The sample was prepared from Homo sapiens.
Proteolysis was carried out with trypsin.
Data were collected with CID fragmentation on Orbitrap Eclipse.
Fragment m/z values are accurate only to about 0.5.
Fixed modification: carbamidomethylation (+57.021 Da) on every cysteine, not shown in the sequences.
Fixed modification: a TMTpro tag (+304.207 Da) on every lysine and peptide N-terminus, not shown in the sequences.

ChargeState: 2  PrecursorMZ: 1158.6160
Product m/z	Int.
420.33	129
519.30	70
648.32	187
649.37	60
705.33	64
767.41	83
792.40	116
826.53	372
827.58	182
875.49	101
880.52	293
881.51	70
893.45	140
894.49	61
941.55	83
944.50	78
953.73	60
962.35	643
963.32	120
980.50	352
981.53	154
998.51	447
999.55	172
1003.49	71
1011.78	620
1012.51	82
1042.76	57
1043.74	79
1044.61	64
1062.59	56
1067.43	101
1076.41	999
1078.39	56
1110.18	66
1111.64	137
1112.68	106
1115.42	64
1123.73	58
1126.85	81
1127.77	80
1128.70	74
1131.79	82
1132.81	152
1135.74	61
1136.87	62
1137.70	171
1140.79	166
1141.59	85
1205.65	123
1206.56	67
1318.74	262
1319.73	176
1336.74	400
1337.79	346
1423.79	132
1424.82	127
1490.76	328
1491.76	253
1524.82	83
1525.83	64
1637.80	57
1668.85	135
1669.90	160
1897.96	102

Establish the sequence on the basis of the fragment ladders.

Neutral precursor mass: 2315.217 Da, from m/z 1158.6160 at charge 2+.

Take water plus a proton (19.018) as the start and read the y series from the C-terminus:
y(n) 826.53: +807.51 = an unresolved gap
y(n) 941.55: +115.02 = D
y(n) 998.51: +56.96 = G
y(n) 1111.64: +113.13 = L/I
y(n) 1336.74: +225.10 = perhaps P + Q (order unknown)
y(n) 1423.79: +87.05 = S
y(n) 1524.82: +101.03 = T
y(n) 1668.85: +144.03 = perhaps G + S (order unknown)
MH+ exceeds the last y ion by 647.37, corresponding to an unresolved gap

Start at 1.007 (a proton) and follow the b series from the N-terminus:
b1 420.33: +419.32 = D with the terminal +304.21
b2 519.30: +98.97 = V
b3 648.32: +129.02 = E
b4 705.33: +57.01 = G
b5 792.40: +87.07 = S
b6 893.45: +101.05 = T
b7 980.50: +87.05 = S
b9 1205.65: +225.15 = perhaps P + Q (order unknown)
b10 1318.74: +113.09 = L/I
b12 1490.76: +172.02 = perhaps A + T, or D + G (order unknown)
Last b -> MH+ - H2O (whole peptide): 807.45 = an unresolved gap

Sequence with mass gaps: DVEGSTS{225.15}LGD{807.51}. Read L as L or I.

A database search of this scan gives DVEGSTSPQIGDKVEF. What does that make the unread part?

The gap of 225.15 is PQ, calculated 225.111.
The gap of 807.51 is K[TMTpro]VEF, calculated 807.482.
Calculated mass 2315.214 Da; observed 2315.217 Da.

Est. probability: 99%
Labelled peaks:
| m/z | ion |
|---|---|
| 826.53 | y4 |
| 941.55 | y5 |
| 998.51 | y6 |
| 1111.64 | y7 |
| 1336.74 | y9 |
| 1423.79 | y10 |
| 1524.82 | y11 |
| 1668.85 | y13 |
| 420.33 | b1 |
| 519.30 | b2 |
| 648.32 | b3 |
| 705.33 | b4 |
| 792.40 | b5 |
| 893.45 | b6 |
| 980.50 | b7 |
| 1205.65 | b9 |
| 1318.74 | b10 |
| 1490.76 | b12 |
| 1011.78 | b14²⁺ |
| 1076.41 | b15²⁺ |
| 875.49 | b6-H2O |
| 962.35 | b13²⁺ or b7-H2O |
| 649.37 | b3 isotope |
| 827.58 | y4 isotope |
| 894.49 | b6 isotope |
| 999.55 | y6 isotope |
| 1112.68 | y7 isotope |
| 1206.56 | b9 isotope |
| 1337.79 | y9 isotope |
| 1424.82 | y10 isotope |
| 1491.76 | b12 isotope |
| 1525.83 | y11 isotope |
| 1669.90 | y13 isotope |